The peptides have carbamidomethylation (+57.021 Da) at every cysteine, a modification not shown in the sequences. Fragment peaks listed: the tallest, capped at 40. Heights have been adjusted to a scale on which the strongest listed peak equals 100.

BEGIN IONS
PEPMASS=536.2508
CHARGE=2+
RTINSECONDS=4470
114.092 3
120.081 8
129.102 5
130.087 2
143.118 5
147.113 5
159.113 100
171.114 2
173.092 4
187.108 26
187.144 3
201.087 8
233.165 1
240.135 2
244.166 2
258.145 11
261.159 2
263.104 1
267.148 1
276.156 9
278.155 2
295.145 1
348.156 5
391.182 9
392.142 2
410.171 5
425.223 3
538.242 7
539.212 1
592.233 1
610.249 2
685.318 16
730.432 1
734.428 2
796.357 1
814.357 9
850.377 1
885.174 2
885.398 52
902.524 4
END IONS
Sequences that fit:
1. SVAEFFDEK - good, 90%
Formula: C49H70N10O17
Calculated mass: 1070.4920 Da
Share of listed intensity explained: 89%
Protein match: Signal peptidase complex subunit 2 (RvY_08095-1, A0A1D1V4K3)
Precursor neutral mass: 1070.487 Da
Peak annotations: imm. F 120.081; y1-18 129.102; y1-17 130.087; internal VA-28 143.118; y1 147.113; a2 159.113; internal VA 171.114; internal AE-28 173.092; b2 187.108; internal AE 201.087; b3-18 240.135; b3 258.145; internal FD 263.104; internal FF-28 267.148; y2 276.156; internal FF 295.145; internal AEF 348.156; y3 391.182; internal FDE 392.142; internal FFD 410.171; internal EFFD 539.212; y5 685.318; b7 796.357; y6 814.357; y7 885.398

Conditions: Species in the dataset: Ramazzottius varieornatus and Hypsibius exemplaris. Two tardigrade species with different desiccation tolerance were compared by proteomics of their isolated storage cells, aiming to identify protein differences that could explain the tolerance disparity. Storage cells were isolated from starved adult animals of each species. Sample conditions: material: storage cells; treatment: starved 48 h. Digestion: trypsin. Instrument and fragmentation method: Orbitrap Exploris 480, HCD.